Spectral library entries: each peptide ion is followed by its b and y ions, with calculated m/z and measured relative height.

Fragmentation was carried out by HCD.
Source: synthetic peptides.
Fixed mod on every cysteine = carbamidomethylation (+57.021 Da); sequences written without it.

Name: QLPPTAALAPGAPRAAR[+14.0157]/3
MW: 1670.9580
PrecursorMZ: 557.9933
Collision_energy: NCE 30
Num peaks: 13
189.135 4 y1
242.150 8 b2
339.203 4 b3
405.241 6 y8++
440.759 6 y9++
497.301 10 y10++
532.820 15 y11++
568.338 19 y12++
618.862 19 y13++
667.389 56 y14++
706.904 2 b15++
715.915 100 y15++
809.474 4 y8

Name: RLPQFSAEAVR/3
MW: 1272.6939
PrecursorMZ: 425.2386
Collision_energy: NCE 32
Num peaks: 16
175.119 24 y1
184.126 2 b3++
248.156 6 b4++
270.192 49 b2
274.187 7 y2
345.224 36 y3
365.206 2 b6++
367.245 5 b3
474.267 50 y4
495.304 100 b4
545.304 64 y5
632.336 64 y6
642.372 19 b5
729.404 4 b6
779.405 20 y7
800.441 2 b7

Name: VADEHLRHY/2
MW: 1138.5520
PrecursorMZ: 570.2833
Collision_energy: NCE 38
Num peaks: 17
171.113 46 b2
182.081 18 y1
286.140 38 b3
319.140 49 y2
363.196 65 y5++
427.717 32 y6++
475.241 57 y3
485.230 30 y7++
520.749 66 y8++
552.241 19 b5
588.325 100 y4
665.325 13 b6
725.384 96 y5
821.426 46 b7
854.427 58 y6
969.454 97 y7
1040.491 50 y8

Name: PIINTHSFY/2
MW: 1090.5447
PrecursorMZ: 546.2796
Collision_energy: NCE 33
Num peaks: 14
182.081 54 y1
211.144 100 b2
324.228 9 b3
329.150 21 y2
338.692 32 b6++
382.208 58 b7++
455.743 7 b8++
539.319 10 b5
654.288 18 y5
676.378 10 b6
763.410 11 b7
768.331 29 y6
881.415 96 y7
994.499 33 y8

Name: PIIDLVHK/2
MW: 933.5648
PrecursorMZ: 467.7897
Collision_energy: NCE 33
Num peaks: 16
147.113 17 y1
211.144 60 b2
284.172 96 y2
324.228 8 b3
362.721 2 y6++
383.240 17 y3
394.737 2 b7++
419.263 2 y7++
439.255 23 b4
496.324 22 y4
552.339 13 b5
611.351 35 y5
651.408 4 b6
724.435 100 y6
788.466 2 b7
837.519 37 y7

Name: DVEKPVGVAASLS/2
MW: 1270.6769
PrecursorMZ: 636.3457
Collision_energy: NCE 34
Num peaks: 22
106.050 12 y1
215.103 86 b2
219.134 100 y2
306.166 14 y3
344.145 26 b3
363.195 5 b7++
377.203 7 y4
412.729 52 b8++
448.248 100 b9++
472.240 10 b4
483.766 16 b10++
527.282 12 b11++
569.293 3 b5
668.361 14 b6
725.383 41 b7
800.451 3 y9
824.451 90 b8
895.488 41 b9
928.546 3 y10
966.525 17 b10
1053.557 21 b11
1057.589 3 y11

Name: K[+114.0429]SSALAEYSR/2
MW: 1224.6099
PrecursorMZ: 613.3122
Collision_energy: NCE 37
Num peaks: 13
175.119 11 y1
262.151 6 y2
330.177 6 b2
417.209 3 b3
425.214 22 y3
488.246 3 b4
554.257 14 y4
601.330 2 b5
625.294 42 y5
738.378 33 y6
809.415 31 y7
896.447 100 y8
983.479 94 y9

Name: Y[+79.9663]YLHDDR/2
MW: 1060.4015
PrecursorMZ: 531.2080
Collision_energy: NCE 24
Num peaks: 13
175.119 36 y1
271.620 12 y4++
290.146 86 y2
328.162 45 y5++
405.173 42 y3
407.100 48 b2
409.693 23 y6++
520.184 6 b3
542.232 100 y4
655.316 61 y5
657.243 28 b4
772.270 71 b5
887.297 30 b6

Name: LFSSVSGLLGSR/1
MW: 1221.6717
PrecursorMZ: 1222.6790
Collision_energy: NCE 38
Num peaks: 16
175.119 95 y1
261.160 100 b2
262.151 16 y2
319.172 30 y3
348.192 42 b3
432.257 30 y4
435.224 17 b4
545.341 13 y5
602.362 31 y6
678.346 11 b7
689.394 30 y7
788.462 12 y8
791.430 7 b8
875.495 14 y9
962.527 8 y10
1109.595 5 y11

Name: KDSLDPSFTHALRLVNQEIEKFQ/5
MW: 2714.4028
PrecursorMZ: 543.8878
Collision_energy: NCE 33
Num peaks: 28
147.076 50 y1
244.129 40 b2
294.145 54 y2
331.161 26 b3
332.687 10 y5++
422.240 48 y3
444.245 37 b4
527.951 6 b14+++
551.282 96 y4
559.272 100 b5
560.974 17 b15+++
564.770 6 b10++
575.653 9 y14+++
598.988 56 b16+++
641.674 41 b17+++
664.366 54 y5
684.688 13 b18+++
687.369 12 y17+++
702.386 9 y11++
719.720 17 y18+++
734.881 6 b13++
743.357 6 b7
791.423 7 b14++
840.957 22 b15++
890.425 9 b8
897.979 28 b16++
962.008 11 b17++
991.473 10 b9

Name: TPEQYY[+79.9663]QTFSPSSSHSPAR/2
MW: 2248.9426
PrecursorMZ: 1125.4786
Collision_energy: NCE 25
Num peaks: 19
175.119 8 y1
343.209 46 y3
430.241 29 y4
456.209 11 b4
567.300 10 y5
619.272 12 b5
741.364 10 y7
862.302 27 b6
925.449 100 y9
990.360 13 b7
1012.481 69 y10
1026.428 89 y17++
1074.955 26 y18++
1159.549 35 y11
1238.477 21 b9
1260.597 31 y12
1325.509 12 b10
1388.655 25 y13
1631.685 11 y14

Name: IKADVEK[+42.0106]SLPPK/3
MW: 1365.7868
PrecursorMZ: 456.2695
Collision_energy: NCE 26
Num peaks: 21
147.113 7 y1
171.113 4 y3++
227.655 2 y4++
242.186 5 b2
244.166 18 y2
328.684 2 b6++
341.218 100 y3
356.224 7 y6++
413.737 6 b7++
428.250 5 b4
454.302 9 y4
457.253 4 b8++
527.319 8 b5
541.334 28 y5
627.359 9 y11++
656.361 8 b6
711.440 12 y6
826.467 3 b7
840.483 3 y7
913.499 9 b8
1026.583 2 b9

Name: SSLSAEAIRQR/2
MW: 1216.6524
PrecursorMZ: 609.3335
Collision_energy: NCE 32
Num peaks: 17
175.071 79 b2
175.119 100 y1
288.155 42 b3
303.178 53 y2
322.204 100 y5++
375.187 45 b4
422.243 37 y7++
465.759 47 y8++
522.301 61 y9++
565.817 63 y10++
575.267 18 b6
643.400 39 y5
772.442 29 y6
843.480 45 y7
915.489 55 b9
930.512 84 y8
1043.548 58 b10

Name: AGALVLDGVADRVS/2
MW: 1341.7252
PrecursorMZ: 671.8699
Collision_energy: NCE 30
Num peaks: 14
129.066 3 b2
200.103 35 b3
313.187 56 b4
412.255 35 b5
525.340 8 b6
547.283 12 y5
636.351 1 y13++
640.366 9 b7
646.352 6 y6
703.373 59 y7
818.400 66 y8
931.484 100 y9
1030.553 40 y10
1143.637 4 y11